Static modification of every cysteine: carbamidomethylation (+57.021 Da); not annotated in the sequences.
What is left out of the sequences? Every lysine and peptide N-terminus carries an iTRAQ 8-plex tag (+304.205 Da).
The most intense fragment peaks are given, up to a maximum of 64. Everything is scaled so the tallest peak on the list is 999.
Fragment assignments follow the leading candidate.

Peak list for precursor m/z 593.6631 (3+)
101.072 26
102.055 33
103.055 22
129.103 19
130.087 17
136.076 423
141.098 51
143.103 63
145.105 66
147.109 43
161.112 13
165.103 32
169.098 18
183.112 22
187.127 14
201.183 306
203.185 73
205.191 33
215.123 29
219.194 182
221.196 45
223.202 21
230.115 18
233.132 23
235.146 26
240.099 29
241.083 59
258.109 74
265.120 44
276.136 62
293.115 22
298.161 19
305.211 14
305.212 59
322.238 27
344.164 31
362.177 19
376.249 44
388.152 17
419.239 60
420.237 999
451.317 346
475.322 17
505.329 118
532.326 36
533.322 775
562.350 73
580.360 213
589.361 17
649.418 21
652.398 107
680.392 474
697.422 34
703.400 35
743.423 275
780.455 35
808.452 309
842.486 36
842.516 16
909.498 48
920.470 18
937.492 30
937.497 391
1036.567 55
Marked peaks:
ion	m/z
immonium Q	101.072
immonium E	102.055
immonium Y	136.076
int(QE-CO)	230.115
int(QE-H2O)	240.099
int(QE)	258.109
int(YE-CO)	265.120
int(FQ)	276.136
int(YE)	293.115
cleaved tag	305.212
b(1)	420.237
y(1)	451.317
a(2)	505.329
b(2)	533.322
y(2)-H2O	562.350
y(2)	580.360
a(3)	652.398
b(3)	680.392
y(3)	743.423
a(4)	780.455
b(4)	808.452
y(4)	842.486
a(5)	909.498
b(5)-NH3	920.470
b(5)	937.492
b(6)	1036.567
ID: DIFQEVYEK
Chance of being right: 99%
Other candidates: n/a
Molecular formula: C68[13C]14H127N17[15N]2O24 | Monoisotopic mass: 1777.9712 Da | Share of listed intensity explained: 70% | Bonds covered: 8 of 8 | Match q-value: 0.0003 | Protein match: Isocitrate dehydrogenase [NADP] (Ahy_A07g032256, A0A444YCA5) | Taxon: Arachis hypogaea | Order not fixed by the main ion series: none

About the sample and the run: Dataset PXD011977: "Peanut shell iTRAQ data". The sample was taken from Arachis hypogaea. Conditions of this sample: run type: fraction series; material: shell; extract: high-pH reversed-phase peptide fraction; itraq channels: mixed treatment conditions. The protease here was trypsin. Which instrument? TripleTOF 5600.